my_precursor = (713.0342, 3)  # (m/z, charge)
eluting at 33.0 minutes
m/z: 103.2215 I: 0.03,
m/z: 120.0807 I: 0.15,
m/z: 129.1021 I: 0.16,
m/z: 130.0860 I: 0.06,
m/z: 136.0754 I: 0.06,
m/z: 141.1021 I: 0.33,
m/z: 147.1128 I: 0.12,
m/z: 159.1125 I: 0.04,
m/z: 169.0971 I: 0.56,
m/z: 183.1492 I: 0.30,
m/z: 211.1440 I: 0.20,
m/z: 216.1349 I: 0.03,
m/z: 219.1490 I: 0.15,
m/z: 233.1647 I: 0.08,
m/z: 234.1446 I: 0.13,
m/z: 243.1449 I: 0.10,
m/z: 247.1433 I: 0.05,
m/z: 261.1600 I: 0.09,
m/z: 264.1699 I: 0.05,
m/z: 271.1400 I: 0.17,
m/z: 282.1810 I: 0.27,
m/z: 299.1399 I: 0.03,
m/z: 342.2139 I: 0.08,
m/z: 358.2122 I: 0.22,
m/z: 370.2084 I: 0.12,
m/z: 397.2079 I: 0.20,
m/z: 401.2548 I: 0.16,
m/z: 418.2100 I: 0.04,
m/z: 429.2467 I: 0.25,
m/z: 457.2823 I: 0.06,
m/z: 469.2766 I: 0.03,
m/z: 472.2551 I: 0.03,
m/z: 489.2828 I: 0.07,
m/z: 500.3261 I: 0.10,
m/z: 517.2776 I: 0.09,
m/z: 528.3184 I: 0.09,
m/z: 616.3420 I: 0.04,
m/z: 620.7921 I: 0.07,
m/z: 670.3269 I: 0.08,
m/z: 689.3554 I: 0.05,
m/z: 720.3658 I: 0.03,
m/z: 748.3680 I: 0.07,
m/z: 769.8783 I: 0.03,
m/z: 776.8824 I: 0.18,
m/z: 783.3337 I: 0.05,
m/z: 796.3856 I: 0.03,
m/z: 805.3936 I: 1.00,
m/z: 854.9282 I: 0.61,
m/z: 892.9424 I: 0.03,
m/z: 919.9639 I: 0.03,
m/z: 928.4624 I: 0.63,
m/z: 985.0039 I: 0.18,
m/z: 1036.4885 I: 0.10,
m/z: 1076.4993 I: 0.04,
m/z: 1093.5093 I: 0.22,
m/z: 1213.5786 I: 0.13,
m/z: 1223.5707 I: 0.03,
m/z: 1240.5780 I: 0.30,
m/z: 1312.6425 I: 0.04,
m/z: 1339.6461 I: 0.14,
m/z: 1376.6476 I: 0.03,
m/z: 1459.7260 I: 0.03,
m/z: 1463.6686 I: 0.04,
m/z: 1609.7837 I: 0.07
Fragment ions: y4 (528.3184) | y12++ (776.8824) | b2 (261.1600) | b3 (358.2122) | b4 (472.2551) | b13 (1609.7837) | b13++ (805.3936) | b13-H2O++ (796.3856) | a2 (233.1647) | Imm-F (120.0807) | Imm-Y (136.0754)
Best hit: LFPNLYHFEEYGVPQKR - 0.80; or something else - 0.20
Precursor neutral mass: 2136.081 Da

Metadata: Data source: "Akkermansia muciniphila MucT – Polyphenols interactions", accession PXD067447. Species sampled: Akkermansia muciniphila ATCC BAA-835. Conditions of this sample: strain: MucT (ATCC BAA-835); material: cells; medium: basal medium; treatment: vehicle control; time: 21 h. The proteins were cleaved with trypsin. Instrument = Orbitrap Exploris 480; fragmentation = HCD.